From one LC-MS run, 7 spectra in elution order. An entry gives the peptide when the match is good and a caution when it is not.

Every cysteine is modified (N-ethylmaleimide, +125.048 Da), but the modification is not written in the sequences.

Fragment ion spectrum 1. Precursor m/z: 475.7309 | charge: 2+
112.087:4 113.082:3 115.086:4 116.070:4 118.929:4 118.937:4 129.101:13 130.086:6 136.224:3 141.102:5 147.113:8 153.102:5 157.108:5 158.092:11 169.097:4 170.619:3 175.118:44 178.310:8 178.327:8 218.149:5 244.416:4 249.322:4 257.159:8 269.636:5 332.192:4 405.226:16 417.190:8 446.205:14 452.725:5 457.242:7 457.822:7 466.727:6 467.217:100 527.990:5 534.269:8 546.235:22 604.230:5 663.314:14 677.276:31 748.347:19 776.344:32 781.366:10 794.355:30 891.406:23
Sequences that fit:
#1 RMEEMVR: good
Theoretical neutral mass: 949.4474 Da
Order taken from the database: none
Identified fragments:
112.087 4 imm. R-NH3
113.082 3 unassigned
115.086 4 unassigned
116.070 4 unassigned
118.929 4 unassigned
118.937 4 unassigned
129.101 13 unassigned
130.086 6 unassigned
136.224 3 unassigned
141.102 5 unassigned
147.113 8 unassigned
153.102 5 unassigned
157.108 5 y1-H2O
158.092 11 y1-NH3
169.097 4 unassigned
170.619 3 unassigned
175.118 44 y1
178.310 8 unassigned
178.327 8 unassigned
218.149 5 unassigned
244.416 4 unassigned
249.322 4 unassigned
257.159 8 y2-NH3
269.636 5 unassigned
332.192 4 unassigned
405.226 16 y3
417.190 8 b3
446.205 14 unassigned
452.725 5 unassigned
457.242 7 unassigned
457.822 7 unassigned
466.727 6 prec-H2O++
467.217 100 prec-NH3++
527.990 5 unassigned
534.269 8 y4
546.235 22 b4
604.230 5 unassigned
663.314 14 y5
677.276 31 b5
748.347 19 a6
776.344 32 b6
781.366 10 unassigned
794.355 30 y6
891.406 23 unassigned

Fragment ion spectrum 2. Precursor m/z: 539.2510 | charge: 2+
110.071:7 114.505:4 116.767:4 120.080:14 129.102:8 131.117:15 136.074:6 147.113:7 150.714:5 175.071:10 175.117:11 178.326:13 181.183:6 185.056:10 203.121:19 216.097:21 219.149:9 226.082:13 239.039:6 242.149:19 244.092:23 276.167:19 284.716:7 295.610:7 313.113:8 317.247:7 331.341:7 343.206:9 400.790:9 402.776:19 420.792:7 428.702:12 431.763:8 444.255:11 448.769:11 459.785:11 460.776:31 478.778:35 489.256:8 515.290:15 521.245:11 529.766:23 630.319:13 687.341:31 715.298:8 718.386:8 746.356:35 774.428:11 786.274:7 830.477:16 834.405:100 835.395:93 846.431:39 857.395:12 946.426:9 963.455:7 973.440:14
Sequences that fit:
#1 NEFGDATPAR: firm
Theoretical neutral mass: 1076.4887 Da
Order taken from the database: P8-A9
Identified fragments:
110.071 7 unassigned
114.505 4 unassigned
116.767 4 unassigned
120.080 14 imm. F
129.102 8 unassigned
131.117 15 unassigned
136.074 6 unassigned
147.113 7 unassigned
150.714 5 unassigned
175.071 10 unassigned
175.117 11 y1
178.326 13 unassigned
181.183 6 unassigned
185.056 10 unassigned
203.121 19 unassigned
216.097 21 a2
219.149 9 unassigned
226.082 13 b2-H2O
239.039 6 unassigned
242.149 19 unassigned
244.092 23 b2
276.167 19 unassigned
284.716 7 unassigned
295.610 7 unassigned
313.113 8 unassigned
317.247 7 unassigned
331.341 7 unassigned
343.206 9 y3
400.790 9 unassigned
402.776 19 unassigned
420.792 7 unassigned
428.702 12 unassigned
431.763 8 unassigned
444.255 11 y4
448.769 11 unassigned
459.785 11 unassigned
460.776 31 unassigned
478.778 35 unassigned
489.256 8 unassigned
515.290 15 y5
521.245 11 unassigned
529.766 23 unassigned
630.319 13 y6
687.341 31 y7
715.298 8 unassigned
718.386 8 unassigned
746.356 35 unassigned
774.428 11 unassigned
786.274 7 unassigned
830.477 16 unassigned
834.405 100 y8
835.395 93 unassigned
846.431 39 unassigned
857.395 12 unassigned
946.426 9 y9-NH3
963.455 7 y9
973.440 14 unassigned

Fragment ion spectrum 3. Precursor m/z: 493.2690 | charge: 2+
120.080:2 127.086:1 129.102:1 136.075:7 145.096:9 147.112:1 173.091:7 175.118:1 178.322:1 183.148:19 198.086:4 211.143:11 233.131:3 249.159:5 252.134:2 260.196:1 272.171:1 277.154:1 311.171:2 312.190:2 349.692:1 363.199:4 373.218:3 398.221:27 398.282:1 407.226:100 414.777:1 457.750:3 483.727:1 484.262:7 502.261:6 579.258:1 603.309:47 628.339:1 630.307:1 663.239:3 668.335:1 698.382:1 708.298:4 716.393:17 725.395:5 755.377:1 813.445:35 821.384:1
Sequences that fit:
#1 ATPLTETPR: firm
Theoretical neutral mass: 984.5240 Da
Order taken from the database: none
Identified fragments:
120.080 2 unassigned
127.086 1 unassigned
129.102 1 unassigned
136.075 7 unassigned
145.096 9 a2
147.112 1 unassigned
173.091 7 b2
175.118 1 y1
178.322 1 unassigned
183.148 19 internal-PL-CO
198.086 4 unassigned
211.143 11 internal-PL
233.131 3 unassigned
249.159 5 unassigned
252.134 2 b3-H2O
260.196 1 unassigned
272.171 1 y2
277.154 1 unassigned
311.171 2 unassigned
312.190 2 internal-TPL
349.692 1 y6-H2O++
363.199 4 unassigned
373.218 3 y3
398.221 27 y7-H2O++
398.282 1 unassigned
407.226 100 y7++
414.777 1 unassigned
457.750 3 y8++
483.727 1 unassigned
484.262 7 prec-H2O++
502.261 6 y4
579.258 1 unassigned
603.309 47 y5
628.339 1 unassigned
630.307 1 unassigned
663.239 3 unassigned
668.335 1 unassigned
698.382 1 y6-H2O
708.298 4 unassigned
716.393 17 y6
725.395 5 unassigned
755.377 1 unassigned
813.445 35 y7
821.384 1 unassigned

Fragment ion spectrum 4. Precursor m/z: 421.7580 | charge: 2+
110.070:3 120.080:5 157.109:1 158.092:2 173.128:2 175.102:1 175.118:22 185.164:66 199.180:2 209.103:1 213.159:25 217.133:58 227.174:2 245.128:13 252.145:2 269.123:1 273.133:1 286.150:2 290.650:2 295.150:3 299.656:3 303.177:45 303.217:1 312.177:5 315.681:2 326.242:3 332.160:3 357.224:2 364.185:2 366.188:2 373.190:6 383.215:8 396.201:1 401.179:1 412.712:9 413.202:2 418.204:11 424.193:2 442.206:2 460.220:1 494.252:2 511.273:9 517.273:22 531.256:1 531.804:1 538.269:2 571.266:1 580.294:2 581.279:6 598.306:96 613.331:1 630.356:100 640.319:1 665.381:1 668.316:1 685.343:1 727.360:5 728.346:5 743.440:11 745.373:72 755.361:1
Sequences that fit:
#1 VILVDQR: good
Theoretical neutral mass: 841.5022 Da
Order taken from the database: none
Identified fragments:
110.070 3 unassigned
120.080 5 unassigned
157.109 1 y1-H2O
158.092 2 y1-NH3
173.128 2 unassigned
175.102 1 unassigned
175.118 22 y1
185.164 66 a2
199.180 2 internal-IL-CO
209.103 1 unassigned
213.159 25 b2
217.133 58 unassigned
227.174 2 internal-IL
245.128 13 unassigned
252.145 2 unassigned
269.123 1 unassigned
273.133 1 unassigned
286.150 2 y2-NH3
290.650 2 unassigned
295.150 3 unassigned
299.656 3 unassigned
303.177 45 y2
303.217 1 unassigned
312.177 5 unassigned
315.681 2 y5++
326.242 3 b3
332.160 3 unassigned
357.224 2 unassigned
364.185 2 unassigned
366.188 2 unassigned
373.190 6 unassigned
383.215 8 unassigned
396.201 1 unassigned
401.179 1 y3-NH3
412.712 9 unassigned
413.202 2 unassigned
418.204 11 y3
424.193 2 unassigned
442.206 2 unassigned
460.220 1 unassigned
494.252 2 unassigned
511.273 9 unassigned
517.273 22 y4
531.256 1 unassigned
531.804 1 unassigned
538.269 2 unassigned
571.266 1 unassigned
580.294 2 unassigned
581.279 6 unassigned
598.306 96 unassigned
613.331 1 y5-NH3
630.356 100 y5
640.319 1 unassigned
665.381 1 unassigned
668.316 1 unassigned
685.343 1 unassigned
727.360 5 unassigned
728.346 5 unassigned
743.440 11 y6
745.373 72 unassigned
755.361 1 unassigned

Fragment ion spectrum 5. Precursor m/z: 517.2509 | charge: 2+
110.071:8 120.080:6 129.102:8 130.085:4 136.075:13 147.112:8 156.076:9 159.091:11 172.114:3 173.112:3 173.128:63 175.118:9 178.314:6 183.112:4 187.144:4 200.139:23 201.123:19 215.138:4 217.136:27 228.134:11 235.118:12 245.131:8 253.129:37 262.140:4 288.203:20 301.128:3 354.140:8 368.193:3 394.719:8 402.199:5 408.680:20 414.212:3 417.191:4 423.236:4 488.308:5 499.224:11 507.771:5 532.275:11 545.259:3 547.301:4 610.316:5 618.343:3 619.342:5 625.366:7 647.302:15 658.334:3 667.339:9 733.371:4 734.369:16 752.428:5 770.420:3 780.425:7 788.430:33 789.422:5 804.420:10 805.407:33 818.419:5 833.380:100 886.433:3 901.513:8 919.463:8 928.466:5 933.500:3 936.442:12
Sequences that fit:
#1 TVWDEDLR: fair
Identified fragments:
110.071 8 unassigned
120.080 6 unassigned
129.102 8 unassigned
130.085 4 unassigned
136.075 13 unassigned
147.112 8 unassigned
156.076 9 unassigned
159.091 11 imm. W
172.114 3 unassigned
173.112 3 unassigned
173.128 63 a2
175.118 9 y1
178.314 6 unassigned
183.112 4 b2-H2O
187.144 4 unassigned
200.139 23 unassigned
201.123 19 b2
215.138 4 unassigned
217.136 27 unassigned
228.134 11 unassigned
235.118 12 unassigned
245.131 8 unassigned
253.129 37 unassigned
262.140 4 unassigned
288.203 20 y2
301.128 3 unassigned
354.140 8 unassigned
368.193 3 unassigned
394.719 8 unassigned
402.199 5 unassigned
408.680 20 y6-NH3++
414.212 3 unassigned
417.191 4 y6++
423.236 4 unassigned
488.308 5 unassigned
499.224 11 unassigned
507.771 5 unassigned
532.275 11 y4
545.259 3 unassigned
547.301 4 unassigned
610.316 5 unassigned
618.343 3 unassigned
619.342 5 unassigned
625.366 7 unassigned
647.302 15 y5
658.334 3 unassigned
667.339 9 unassigned
733.371 4 unassigned
734.369 16 unassigned
752.428 5 unassigned
770.420 3 unassigned
780.425 7 unassigned
788.430 33 unassigned
789.422 5 unassigned
804.420 10 unassigned
805.407 33 unassigned
818.419 5 unassigned
833.380 100 y6
886.433 3 unassigned
901.513 8 unassigned
919.463 8 unassigned
928.466 5 unassigned
933.500 3 unassigned
936.442 12 unassigned

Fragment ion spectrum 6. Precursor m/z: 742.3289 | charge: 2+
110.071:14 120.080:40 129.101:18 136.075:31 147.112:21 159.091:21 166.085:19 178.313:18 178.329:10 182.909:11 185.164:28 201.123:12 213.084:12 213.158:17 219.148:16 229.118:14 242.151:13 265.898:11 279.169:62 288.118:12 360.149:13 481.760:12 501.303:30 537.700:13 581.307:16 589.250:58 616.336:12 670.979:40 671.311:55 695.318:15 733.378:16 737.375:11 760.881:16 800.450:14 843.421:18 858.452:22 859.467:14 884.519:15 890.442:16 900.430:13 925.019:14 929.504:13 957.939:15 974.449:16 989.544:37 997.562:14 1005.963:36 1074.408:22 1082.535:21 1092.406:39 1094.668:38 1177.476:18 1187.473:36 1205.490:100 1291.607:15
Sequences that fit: unknown

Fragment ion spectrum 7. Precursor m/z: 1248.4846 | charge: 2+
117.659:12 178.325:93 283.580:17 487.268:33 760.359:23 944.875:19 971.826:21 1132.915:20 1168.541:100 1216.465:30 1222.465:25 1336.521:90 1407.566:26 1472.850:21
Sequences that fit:
#1 FLGGECECAGGCSM(ox)SDAGPWK: good
Theoretical neutral mass: 2494.9538 Da
Order taken from the database: F1-C8, C12-M14, S15-A17, G18-K21
Identified fragments:
117.659 12 unassigned
178.325 93 unassigned
283.580 17 unassigned
487.268 33 y4
760.359 23 y7
944.875 19 unassigned
971.826 21 unassigned
1132.915 20 unassigned
1168.541 100 unassigned
1216.465 30 unassigned
1222.465 25 y10
1336.521 90 y12
1407.566 26 y13
1472.850 21 unassigned

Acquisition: The study's record names Yarrowia lipolytica and Rhodotorula toruloides. Conditions of this sample: strain: IFO0880; material: cells; method: label-free data-dependent acquisition, Orbitrap Fusion Lumos. The protein sample was treated with trypsin for digestion. The spectra were recorded with HCD fragmentation.